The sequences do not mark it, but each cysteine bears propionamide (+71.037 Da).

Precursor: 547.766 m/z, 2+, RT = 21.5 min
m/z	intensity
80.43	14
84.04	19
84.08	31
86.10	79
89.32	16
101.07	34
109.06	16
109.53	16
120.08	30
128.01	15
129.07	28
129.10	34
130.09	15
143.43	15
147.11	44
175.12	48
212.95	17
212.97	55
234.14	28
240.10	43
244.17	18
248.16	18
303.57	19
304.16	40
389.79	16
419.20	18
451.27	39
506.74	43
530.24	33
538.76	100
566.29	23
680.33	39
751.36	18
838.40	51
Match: QQSANDYIR (firm, 99%)
PTMs: none | Matched intensity: 46% | Cleavages seen: 6 of 8 | Protein match: CKLF like MARVEL transmembrane domain containing 4 (CMTM4, A0AAA9SSZ5) | Protein positions: 181-189 | Measured neutral mass: 1093.517 Da | Order taken from the database: Y7-I8
Interpreted peaks:
y1 175.12
y3 451.27
y4 566.29
y5 680.33
y6 751.36
y7 838.40
b2-17 240.10
a1 101.07
p-18^2 538.76
imm Q-17 84.04
imm L/I 86.10

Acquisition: Sampled organism(s): Bos taurus. Experimental condition: strain: German Holstein; material: kidney cortex and medulla; medium: total mixed ration, 15% crude protein. Cleaved with trypsin. MS/MS acquired on Q Exactive HF.